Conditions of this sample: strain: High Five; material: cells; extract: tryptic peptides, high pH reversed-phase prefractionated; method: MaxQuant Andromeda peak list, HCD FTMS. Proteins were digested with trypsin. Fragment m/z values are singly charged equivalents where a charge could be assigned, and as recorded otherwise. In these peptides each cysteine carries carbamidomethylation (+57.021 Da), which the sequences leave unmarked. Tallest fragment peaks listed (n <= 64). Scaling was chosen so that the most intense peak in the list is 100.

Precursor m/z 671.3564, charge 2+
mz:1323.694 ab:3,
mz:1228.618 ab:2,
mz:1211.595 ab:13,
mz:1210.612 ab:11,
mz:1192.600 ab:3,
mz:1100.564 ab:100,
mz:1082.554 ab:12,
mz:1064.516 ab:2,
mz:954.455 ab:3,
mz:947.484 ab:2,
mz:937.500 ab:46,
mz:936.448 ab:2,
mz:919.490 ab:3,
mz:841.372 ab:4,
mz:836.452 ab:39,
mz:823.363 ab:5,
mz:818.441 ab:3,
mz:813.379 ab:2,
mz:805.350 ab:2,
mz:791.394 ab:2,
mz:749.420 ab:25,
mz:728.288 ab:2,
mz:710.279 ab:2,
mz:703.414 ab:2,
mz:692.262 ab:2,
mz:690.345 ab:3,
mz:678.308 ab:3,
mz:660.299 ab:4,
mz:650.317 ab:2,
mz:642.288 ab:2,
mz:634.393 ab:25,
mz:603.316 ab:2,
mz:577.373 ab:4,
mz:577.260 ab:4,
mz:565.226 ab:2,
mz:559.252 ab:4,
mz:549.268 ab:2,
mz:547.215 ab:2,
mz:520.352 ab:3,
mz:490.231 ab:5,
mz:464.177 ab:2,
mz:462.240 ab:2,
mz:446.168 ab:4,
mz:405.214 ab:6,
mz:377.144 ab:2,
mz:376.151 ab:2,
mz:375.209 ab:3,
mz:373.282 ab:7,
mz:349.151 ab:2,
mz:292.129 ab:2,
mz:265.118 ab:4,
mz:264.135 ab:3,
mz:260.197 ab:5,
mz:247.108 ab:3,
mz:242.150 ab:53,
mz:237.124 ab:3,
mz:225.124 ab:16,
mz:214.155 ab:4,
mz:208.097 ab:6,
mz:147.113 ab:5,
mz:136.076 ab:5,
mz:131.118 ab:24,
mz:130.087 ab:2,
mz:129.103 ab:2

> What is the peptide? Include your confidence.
{"LQYTSN[Deamidated]GGFLIK": "99%"}

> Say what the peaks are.
mz,ion
147.113,y1
260.197,y2
373.282,y3
520.352,y4
577.373,y5
634.393,y6
749.420,y7
836.452,y8
937.500,y9
1100.564,y10
1228.618,y11
242.150,b2
405.214,b3
129.103,y1-H2O
130.087,y1-NH3
818.441,y8-H2O
919.490,y9-H2O
1082.554,y10-H2O
1210.612,y11-H2O
1211.595,y11-NH3
225.124,b2-NH3
1064.516,b10-H2O
214.155,a2
237.124,internal-YT-CO
247.108,internal-YT-H2O
264.135,internal-QY-CO
265.118,internal-YT
292.129,internal-QY
377.144,internal-N[Deamidated]GGF
136.076,Imm-Y